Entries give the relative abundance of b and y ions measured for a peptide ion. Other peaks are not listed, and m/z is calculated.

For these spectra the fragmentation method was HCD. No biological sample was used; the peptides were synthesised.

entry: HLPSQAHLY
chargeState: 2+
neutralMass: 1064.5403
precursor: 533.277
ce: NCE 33
182.081	43 "y(1)"
251.150	999 "b(2)"
282.150	4 "b(5)++"
295.165	36 "y(2)"
317.669	9 "b(6)++"
386.198	261 "b(7)++"
408.206	26 "y(7)++"
432.224	162 "y(3)"
435.235	3 "b(4)"
442.741	46 "b(8)++"
464.748	9 "y(8)++"
503.261	53 "y(4)"
563.294	21 "b(5)"
631.320	20 "y(5)"
634.331	458 "b(6)"
718.352	30 "y(6)"
771.390	41 "b(7)"
815.405	477 "y(7)"
928.489	32 "y(8)"

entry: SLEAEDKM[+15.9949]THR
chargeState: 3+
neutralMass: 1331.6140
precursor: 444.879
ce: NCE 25
175.119	41 "y(1)"
201.123	174 "b(2)"
344.682	8 "y(5)++"
402.195	105 "y(6)++"
413.226	35 "y(3)"
466.716	73 "y(7)++"
502.235	297 "y(8)++"
560.261	40 "y(4)"
566.756	999 "y(9)++"
623.298	55 "y(10)++"
803.383	15 "y(6)"

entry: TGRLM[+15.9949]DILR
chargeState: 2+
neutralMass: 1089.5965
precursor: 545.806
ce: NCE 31
159.076	59 "b(2)"
175.119	719 "y(1)"
288.203	59 "y(2)"
315.178	103 "b(3)"
345.666	21 "b(6)++"
388.720	28 "y(6)++"
401.287	999 "y(3)"
402.208	20 "b(7)++"
428.262	24 "b(4)"
516.314	91 "y(4)"
663.349	60 "y(5)"
690.324	525 "b(6)"
776.433	131 "y(6)"
803.408	138 "b(7)"
916.492	183 "b(8)"

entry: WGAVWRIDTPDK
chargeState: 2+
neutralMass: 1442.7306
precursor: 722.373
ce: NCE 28
147.113	363 "y(1)"
244.108	104 "b(2)"
262.140	113 "y(2)"
315.145	262 "b(3)"
359.193	693 "y(3)"
460.240	857 "y(4)"
600.822	144 "y(10)++"
629.333	232 "y(11)++"
984.505	999 "b(8)"
1030.532	289 "y(8)"
1085.553	616 "b(9)"
1257.659	171 "y(11)"
1297.632	292 "b(11)"

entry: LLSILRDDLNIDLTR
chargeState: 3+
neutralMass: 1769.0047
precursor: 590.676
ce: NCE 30
175.119	21 "y(1)"
227.175	170 "b(2)"
252.642	1 "y(4)++"
276.167	11 "y(2)"
309.184	8 "y(5)++"
314.207	31 "b(3)"
348.742	1 "b(6)++"
366.206	5 "y(6)++"
389.251	80 "y(3)"
422.748	1 "y(7)++"
427.292	3 "b(4)"
463.769	6 "b(8)++"
504.278	116 "y(4)"
520.311	1 "b(9)++"
615.826	23 "y(10)++"
617.362	43 "y(5)"
633.874	2 "b(11)++"
672.367	76 "y(11)++"
696.477	1 "b(6)"
728.910	70 "y(12)++"
731.405	33 "y(6)"
772.426	999 "y(13)++"
828.968	125 "y(14)++"
844.489	12 "y(7)"
926.531	17 "b(8)"
959.516	4 "y(8)"
1039.615	10 "b(9)"
1074.543	4 "y(9)"
1153.658	18 "b(10)"
1381.769	1 "b(12)"

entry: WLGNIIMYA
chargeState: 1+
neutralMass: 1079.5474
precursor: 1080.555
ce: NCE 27
384.159	511 "y(3)"
471.235	560 "b(4)"
497.243	299 "y(4)"
584.319	999 "b(5)"
697.403	732 "b(6)"
991.507	313 "b(8)"

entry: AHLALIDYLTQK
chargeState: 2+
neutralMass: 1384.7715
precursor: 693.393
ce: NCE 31
147.113	63 "y(1)"
209.103	999 "b(2)"
275.171	56 "y(2)"
322.187	484 "b(3)"
376.219	154 "y(3)"
393.224	189 "b(4)"
489.303	74 "y(4)"
506.309	124 "b(5)"
619.393	50 "b(6)"
652.366	140 "y(5)"
657.874	99 "y(11)++"
734.420	67 "b(7)"
767.393	116 "y(6)"
880.477	136 "y(7)"
897.483	61 "b(8)"
993.562	142 "y(8)"
1010.567	29 "b(9)"
1064.599	335 "y(9)"
1111.615	11 "b(10)"
1177.683	295 "y(10)"

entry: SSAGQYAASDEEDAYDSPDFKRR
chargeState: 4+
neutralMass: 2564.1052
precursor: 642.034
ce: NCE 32
175.071	183 "b(2)"
175.119	180 "y(1)"
246.108	32 "b(3)"
303.130	51 "b(4)"
303.695	115 "y(4)++"
409.735	88 "y(6)++"
431.188	204 "b(5)"
453.251	999 "y(7)++"
510.765	416 "y(8)++"
592.296	633 "y(9)++"
594.252	294 "b(6)"
606.383	235 "y(4)"
627.815	839 "y(10)++"
665.289	135 "b(7)"
685.328	870 "y(11)++"
736.326	125 "b(8)"
749.850	570 "y(12)++"
814.371	408 "y(13)++"
871.884	324 "y(14)++"
905.495	114 "y(7)"
915.400	413 "y(15)++"
938.385	54 "b(10)"
950.919	385 "y(16)++"
986.438	119 "y(17)++"
1067.969	52 "y(18)++"